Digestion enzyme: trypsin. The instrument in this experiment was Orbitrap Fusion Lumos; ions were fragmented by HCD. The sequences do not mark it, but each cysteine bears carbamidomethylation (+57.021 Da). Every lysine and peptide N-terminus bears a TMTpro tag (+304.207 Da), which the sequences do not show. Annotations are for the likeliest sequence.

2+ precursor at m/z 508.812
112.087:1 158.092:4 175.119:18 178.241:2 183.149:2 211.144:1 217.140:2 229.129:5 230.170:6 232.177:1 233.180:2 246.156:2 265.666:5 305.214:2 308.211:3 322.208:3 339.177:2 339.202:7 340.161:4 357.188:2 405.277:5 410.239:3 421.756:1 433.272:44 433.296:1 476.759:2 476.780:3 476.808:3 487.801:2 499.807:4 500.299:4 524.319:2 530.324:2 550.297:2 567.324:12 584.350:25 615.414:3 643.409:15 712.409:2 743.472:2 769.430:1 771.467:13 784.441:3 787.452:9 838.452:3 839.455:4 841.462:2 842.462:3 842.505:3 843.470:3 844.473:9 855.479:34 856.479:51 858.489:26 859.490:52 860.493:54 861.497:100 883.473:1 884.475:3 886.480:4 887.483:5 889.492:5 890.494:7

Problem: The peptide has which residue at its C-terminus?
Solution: R, arginine.

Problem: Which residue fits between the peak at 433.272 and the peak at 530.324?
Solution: The gap amounts to 97.052; the matching residue is proline (P) at residue mass 97.053.

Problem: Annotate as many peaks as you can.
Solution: y1 +R = 175.119 | y2 +A = 246.156 | y5 +PLQ = 584.350 | b2 +AG = 433.272 | b3 +P = 530.324 | b4 +L = 643.409 | b5 +Q = 771.467 | b6 +A = 842.505 | y1-NH3 = 158.092 | y2-NH3 = 229.129 | y3-NH3 = 357.188 | y5-NH3 = 567.324 | a2 = 405.277 | a4 = 615.414 | a5 = 743.472 | p-H2O++ = 499.807 | p-NH3++ = 500.299 | internal PLQ = 339.202 | internal PLQA = 410.239 | imm. R-NH3 = 112.087 | cleaved tag = 305.214

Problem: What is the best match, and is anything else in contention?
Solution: AGPLQAR, probability 95%